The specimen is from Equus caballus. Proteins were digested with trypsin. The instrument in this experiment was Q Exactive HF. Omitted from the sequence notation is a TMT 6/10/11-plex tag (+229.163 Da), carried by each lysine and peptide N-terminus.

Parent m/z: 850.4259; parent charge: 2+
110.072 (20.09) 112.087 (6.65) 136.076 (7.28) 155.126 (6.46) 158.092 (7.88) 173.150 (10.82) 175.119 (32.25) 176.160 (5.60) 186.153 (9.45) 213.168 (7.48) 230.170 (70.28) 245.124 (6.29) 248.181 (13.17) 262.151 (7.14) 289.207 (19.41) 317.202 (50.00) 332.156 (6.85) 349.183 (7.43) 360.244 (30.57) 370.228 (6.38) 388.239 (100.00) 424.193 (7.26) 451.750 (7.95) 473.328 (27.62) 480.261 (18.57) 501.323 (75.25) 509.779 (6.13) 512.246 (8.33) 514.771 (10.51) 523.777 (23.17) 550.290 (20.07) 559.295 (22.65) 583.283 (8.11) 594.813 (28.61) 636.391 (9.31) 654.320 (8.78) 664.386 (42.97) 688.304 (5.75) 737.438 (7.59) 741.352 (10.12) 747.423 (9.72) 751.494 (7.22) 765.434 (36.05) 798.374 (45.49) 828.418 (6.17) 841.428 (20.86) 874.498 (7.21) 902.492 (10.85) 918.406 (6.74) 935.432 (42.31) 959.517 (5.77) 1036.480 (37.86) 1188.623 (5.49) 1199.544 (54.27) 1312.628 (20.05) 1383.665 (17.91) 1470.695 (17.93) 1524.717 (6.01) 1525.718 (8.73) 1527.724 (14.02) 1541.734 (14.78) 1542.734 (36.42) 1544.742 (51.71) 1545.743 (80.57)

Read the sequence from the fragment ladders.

The 2+ precursor at m/z 850.4259 corresponds to a neutral mass of 1698.837 Da.

y series, C-terminal end first, starting from the mass of water plus a proton (19.018):
y1 175.119: +156.101 = R
y2 262.151: +87.032 = S
y3 349.183: +87.032 = S
y4 512.246: +163.063 = Y
y5 583.283: +71.037 = A
y6 654.320: +71.037 = A
y7 741.352: +87.032 = S
y8 798.374: +57.022 = G
y9 935.432: +137.058 = H
y10 1036.480: +101.048 = T
y11 1199.544: +163.064 = Y
y12 1312.628: +113.084 = L/I
y13 1383.665: +71.037 = A
Intact peptide (MH+) less the final y ion: 316.18 = S with the terminal +229.16

In the b series, reading runs from the N-terminus and begins at a proton (1.007):
b1 317.202: +316.195 = S with the terminal +229.16
b2 388.239: +71.037 = A
b3 501.323: +113.084 = L/I
b4 664.386: +163.063 = Y
b5 765.434: +101.048 = T
b6 902.492: +137.058 = H
b7 959.517: +57.025 = G
b? 1188.623: +229.106 = tentatively Q + T, order unknown

Peptide: SAIYTHGSAAYSSR | calculated mass: 1698.853 Da. These steps cannot tell L from I.

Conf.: 0.99
Peak assignments: y_1 (175.119) | y_2 (262.151) | y_3 (349.183) | y_4 (512.246) | y_5 (583.283) | y_6 (654.320) | y_7 (741.352) | y_8 (798.374) | y_9 (935.432) | y_10 (1036.480) | y_11 (1199.544) | y_12 (1312.628) | y_13 (1383.665) | b_1 (317.202) | b_2 (388.239) | b_3 (501.323) | b_4 (664.386) | b_5 (765.434) | b_6 (902.492) | b_7 (959.517) | b_7^2 (480.261) | b_8^2 (523.777) | b_9^2 (559.295) | b_10 (1188.623) | b_10^2 (594.813) | y_1-NH3 (158.092) | y_2-NH3 (245.124) | y_3-NH3 (332.156) | y_9-NH3 (918.406) | b_2-H2O (370.228) | b_5-H2O (747.423) | b_8-H2O^2 (514.771) | b_9-H2O^2 (550.290) | a_1 (289.207) | a_2 (360.244) | a_3 (473.328) | a_4 (636.391) | a_5 (737.438) | a_6 (874.498) | parent-H2O^2 (841.428) | imm. H (110.072) | imm. R-NH3 (112.087) | imm. Y (136.076) | cleaved tag (230.170)